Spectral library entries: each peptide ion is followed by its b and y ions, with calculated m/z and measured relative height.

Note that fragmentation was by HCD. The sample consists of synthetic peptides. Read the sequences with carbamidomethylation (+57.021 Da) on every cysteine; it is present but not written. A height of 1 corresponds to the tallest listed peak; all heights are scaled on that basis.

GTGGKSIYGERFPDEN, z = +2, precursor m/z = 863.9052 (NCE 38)
- 133.061 -> 0.11 <y1>
- 159.076 -> 0.13 <b2>
- 216.098 -> 0.05 <b3>
- 262.103 -> 0.05 <y2>
- 273.119 -> 0.18 <b4>
- 377.130 -> 0.03 <y3>
- 401.214 -> 0.21 <b5>
- 474.183 -> 0.45 <y4>
- 488.246 -> 0.40 <b6>
- 553.783 -> 0.05 <b11^2+>
- 601.330 -> 0.13 <b7>
- 621.251 -> 0.16 <y5>
- 727.849 -> 0.02 <y12^2+>
- 733.357 -> 0.07 <b14^2+>
- 764.394 -> 0.05 <b8>
- 777.353 -> 0.22 <y6>
- 797.878 -> 0.03 <b15^2+>
- 906.395 -> 0.07 <y7>
- 950.458 -> 0.04 <b10>
- 963.417 -> 0.62 <y8>
- 1106.559 -> 0.07 <b11>
- 1126.480 -> 1.00 <y9>
- 1239.564 -> 0.36 <y10>
- 1253.627 -> 0.03 <b12>
- 1326.596 -> 0.78 <y11>
- 1454.691 -> 0.04 <y12>
- 1465.707 -> 0.03 <b14>
- 1568.734 -> 0.03 <y14>

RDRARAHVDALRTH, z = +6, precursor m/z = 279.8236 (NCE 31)
- 156.077 -> 1.00 <y1>
- 207.116 -> 0.05 <y3^2+>
- 214.622 -> 0.28 <b3^2+>
- 219.130 -> 0.37 <b5^3+>
- 250.140 -> 0.09 <b4^2+>
- 257.124 -> 0.26 <y2>
- 263.658 -> 0.34 <y4^2+>
- 271.152 -> 0.05 <y7^3+>
- 272.135 -> 0.41 <b2>
- 288.495 -> 0.44 <b7^3+>
- 299.177 -> 0.45 <y5^2+>
- 328.191 -> 0.16 <b5^2+>
- 356.690 -> 0.26 <y6^2+>
- 359.860 -> 0.21 <b9^3+>
- 363.710 -> 0.70 <b6^2+>
- 413.226 -> 0.42 <y3>
- 432.239 -> 0.08 <b7^2+>
- 499.274 -> 0.11 <b4>
- 526.310 -> 0.60 <y4>
- 539.287 -> 0.07 <b9^2+>
- 597.347 -> 0.20 <y5>
- 712.374 -> 0.12 <y6>

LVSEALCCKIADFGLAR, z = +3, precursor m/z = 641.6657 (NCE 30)
- 175.119 -> 0.08 <y1>
- 213.160 -> 0.22 <b2>
- 300.192 -> 0.04 <b3>
- 416.262 -> 0.03 <y4>
- 563.330 -> 0.14 <y5>
- 623.320 -> 0.06 <b11^2+>
- 655.821 -> 0.11 <y11^2+>
- 678.357 -> 0.07 <y6>
- 712.363 -> 0.13 <y12^2+>
- 747.881 -> 0.18 <y13^2+>
- 749.394 -> 0.17 <y7>
- 812.403 -> 0.08 <y14^2+>
- 855.919 -> 1.00 <y15^2+>
- 862.478 -> 0.10 <y8>
- 905.453 -> 0.11 <y16^2+>
- 990.573 -> 0.04 <y9>
- 1150.604 -> 0.06 <y10>
- 1310.634 -> 0.05 <y11>

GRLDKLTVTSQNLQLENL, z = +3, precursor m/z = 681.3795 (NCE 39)
- 132.102 -> 0.53 <y1>
- 214.130 -> 0.16 <b2>
- 246.145 -> 0.63 <y2>
- 327.214 -> 0.08 <b3>
- 375.187 -> 0.04 <y3>
- 392.737 -> 0.10 <b7^2+>
- 442.241 -> 1.00 <b4>
- 492.795 -> 0.11 <b9^2+>
- 536.311 -> 0.15 <b10^2+>
- 570.336 -> 0.38 <b5>
- 600.341 -> 0.34 <b11^2+>
- 657.362 -> 0.92 <b12^2+>
- 683.420 -> 0.31 <b6>
- 713.904 -> 0.26 <b13^2+>
- 777.934 -> 0.06 <b14^2+>
- 784.468 -> 0.25 <b7>
- 883.536 -> 0.31 <b8>
- 984.584 -> 0.16 <b9>
- 1071.616 -> 0.09 <b10>
- 1199.674 -> 0.12 <b11>
- 1313.717 -> 0.18 <b12>
- 1426.801 -> 0.06 <b13>

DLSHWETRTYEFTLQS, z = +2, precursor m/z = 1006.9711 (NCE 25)
- 229.118 -> 0.02 <b2>
- 234.108 -> 0.25 <y2>
- 347.193 -> 0.10 <y3>
- 448.240 -> 0.06 <y4>
- 453.209 -> 0.16 <b4>
- 595.309 -> 0.07 <y5>
- 639.289 -> 0.09 <b5>
- 645.299 -> 0.03 <b10^2+>
- 709.820 -> 0.16 <b11^2+>
- 724.351 -> 0.02 <y6>
- 768.331 -> 0.09 <b6>
- 783.355 -> 0.28 <b12^2+>
- 833.878 -> 0.69 <b13^2+>
- 849.400 -> 0.12 <y13^2+>
- 887.415 -> 0.02 <y7>
- 890.420 -> 0.32 <b14^2+>
- 892.916 -> 0.10 <y14^2+>
- 949.458 -> 0.05 <y15^2+>
- 954.450 -> 1.00 <b15^2+>
- 1025.480 -> 0.05 <b8>
- 1126.528 -> 0.03 <b9>
- 1144.563 -> 0.02 <y9>
- 1245.611 -> 0.05 <y10>
- 1289.591 -> 0.03 <b10>
- 1374.654 -> 0.04 <y11>
- 1418.634 -> 0.05 <b11>
- 1560.733 -> 0.02 <y12>

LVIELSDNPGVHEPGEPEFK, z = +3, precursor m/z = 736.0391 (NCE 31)
- 147.113 -> 0.12 <y1>
- 213.160 -> 1.00 <b2>
- 294.181 -> 0.29 <y2>
- 326.244 -> 0.17 <b3>
- 402.200 -> 0.01 <y7^2+>
- 423.224 -> 0.04 <y3>
- 455.286 -> 0.25 <b4>
- 520.277 -> 0.50 <y4>
- 535.251 -> 0.05 <y9^2+>
- 568.370 -> 0.03 <b5>
- 661.822 -> 0.41 <y12^2+>
- 706.341 -> 0.04 <y6>
- 718.844 -> 0.28 <y13^2+>
- 776.357 -> 0.11 <y14^2+>
- 803.393 -> 0.60 <y7>
- 819.873 -> 0.52 <y15^2+>
- 876.415 -> 0.60 <y16^2+>
- 932.436 -> 0.29 <y8>
- 940.937 -> 0.43 <y17^2+>
- 997.479 -> 0.43 <y18^2+>
- 1047.013 -> 0.04 <y19^2+>
- 1069.495 -> 0.22 <y9>
- 1168.563 -> 0.04 <y10>
- 1225.585 -> 0.05 <y11>
- 1322.638 -> 0.13 <y12>
- 1436.680 -> 0.02 <y13>

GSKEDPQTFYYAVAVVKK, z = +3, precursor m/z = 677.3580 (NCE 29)
- 137.081 -> 0.08 <b3^2+>
- 145.061 -> 0.03 <b2>
- 147.113 -> 0.29 <y1>
- 273.156 -> 0.06 <b3>
- 275.208 -> 0.28 <y2>
- 307.643 -> 0.03 <b6^2+>
- 322.229 -> 0.06 <y6^2+>
- 357.747 -> 0.05 <y7^2+>
- 371.672 -> 0.14 <b7^2+>
- 374.276 -> 0.22 <y3>
- 402.198 -> 0.11 <b4>
- 422.196 -> 0.36 <b8^2+>
- 439.279 -> 0.24 <y8^2+>
- 473.345 -> 0.22 <y4>
- 495.730 -> 0.18 <b9^2+>
- 517.225 -> 0.50 <b5>
- 520.811 -> 0.16 <y9^2+>
- 544.382 -> 0.51 <y5>
- 577.262 -> 0.20 <b10^2+>
- 594.345 -> 0.10 <y10^2+>
- 614.278 -> 0.06 <b6>
- 643.450 -> 0.57 <y6>
- 644.869 -> 0.06 <y11^2+>
- 694.312 -> 0.15 <b12^2+>
- 714.487 -> 0.92 <y7>
- 742.337 -> 0.32 <b7>
- 757.424 -> 0.23 <y13^2+>
- 779.365 -> 0.04 <b14^2+>
- 814.938 -> 0.08 <y14^2+>
- 843.384 -> 0.42 <b8>
- 877.551 -> 1.00 <y8>
- 879.459 -> 0.07 <y15^2+>
- 943.507 -> 0.05 <y16^2+>
- 990.453 -> 0.47 <b9>
- 1040.614 -> 0.71 <y9>
- 1153.516 -> 0.20 <b10>
- 1187.682 -> 0.24 <y10>
- 1288.730 -> 0.14 <y11>
- 1387.616 -> 0.06 <b12>

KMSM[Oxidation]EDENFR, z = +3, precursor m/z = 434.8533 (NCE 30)
- 175.119 -> 0.95 <y1>
- 260.143 -> 0.19 <b2>
- 312.130 -> 0.08 <b5^2+>
- 322.187 -> 0.53 <y2>
- 347.175 -> 0.28 <b3>
- 369.643 -> 0.04 <b6^2+>
- 436.230 -> 1.00 <y3>
- 494.210 -> 0.29 <b4>
- 565.273 -> 0.69 <y4>
- 623.253 -> 0.12 <b5>
- 680.300 -> 0.37 <y5>
- 738.280 -> 0.24 <b6>
- 809.342 -> 0.10 <y6>

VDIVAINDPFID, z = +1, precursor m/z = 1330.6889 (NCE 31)
- 215.103 -> 0.10 <b2>
- 247.129 -> 0.09 <y2>
- 328.187 -> 1.00 <b3>
- 394.197 -> 0.05 <y3>
- 427.255 -> 0.32 <b4>
- 491.250 -> 0.63 <y4>
- 498.292 -> 0.79 <b5>
- 606.277 -> 0.08 <y5>
- 611.376 -> 0.11 <b6>
- 720.320 -> 0.02 <y6>
- 725.419 -> 0.01 <b7>
- 840.446 -> 0.08 <b8>
- 1084.567 -> 0.02 <b10>

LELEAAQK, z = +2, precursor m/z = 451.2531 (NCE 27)
- 147.113 -> 0.03 <y1>
- 243.134 -> 0.52 <b2>
- 273.648 -> 0.01 <y5^2+>
- 275.171 -> 0.05 <y2>
- 330.190 -> 0.03 <y6^2+>
- 346.208 -> 0.07 <y3>
- 356.218 -> 0.03 <b3>
- 394.711 -> 0.13 <y7^2+>
- 417.246 -> 0.17 <y4>
- 485.261 -> 0.01 <b4>
- 546.288 -> 0.23 <y5>
- 556.298 -> 0.01 <b5>
- 627.335 -> 0.01 <b6>
- 659.372 -> 1.00 <y6>
- 755.393 -> 0.01 <b7>
- 788.415 -> 0.31 <y7>

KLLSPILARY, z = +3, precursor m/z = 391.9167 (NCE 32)
- 182.081 -> 0.03 <y1>
- 355.270 -> 0.04 <b3>
- 409.219 -> 0.35 <y3>
- 442.302 -> 0.42 <b4>
- 522.303 -> 1.00 <y4>
- 539.355 -> 0.15 <b5>
- 635.388 -> 0.06 <y5>
- 652.439 -> 0.05 <b6>

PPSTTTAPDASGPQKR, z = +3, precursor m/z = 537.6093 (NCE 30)
- 175.119 -> 0.22 <y1>
- 195.113 -> 0.10 <b2>
- 264.666 -> 0.17 <y4^2+>
- 282.145 -> 0.07 <b3>
- 293.177 -> 0.27 <y5^2+>
- 336.693 -> 0.32 <y6^2+>
- 372.212 -> 0.81 <y7^2+>
- 478.251 -> 1.00 <y9^2+>
- 513.770 -> 0.09 <y10^2+>
- 528.325 -> 0.34 <y4>
- 585.347 -> 0.47 <y5>
- 656.325 -> 0.75 <b7>
- 665.341 -> 0.18 <y13^2+>
- 672.379 -> 0.48 <y6>
- 708.857 -> 0.23 <y14^2+>
- 743.416 -> 0.26 <y7>
- 757.384 -> 0.57 <y15^2+>
- 858.443 -> 0.22 <y8>
- 868.405 -> 0.55 <b9>
- 939.442 -> 0.10 <b10>
- 955.496 -> 0.36 <y9>

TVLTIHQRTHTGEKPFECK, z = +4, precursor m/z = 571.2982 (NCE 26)
- 147.113 -> 0.07 <y1>
- 201.123 -> 0.13 <b2>
- 307.143 -> 0.04 <y2>
- 314.207 -> 0.02 <b3>
- 340.657 -> 0.05 <y5^2+>
- 539.932 -> 0.03 <y13^3+>
- 585.618 -> 0.06 <y14^3+>
- 623.313 -> 0.05 <y15^3+>
- 656.995 -> 0.22 <y16^3+>
- 680.307 -> 0.06 <y5>
- 694.690 -> 1.00 <y17^3+>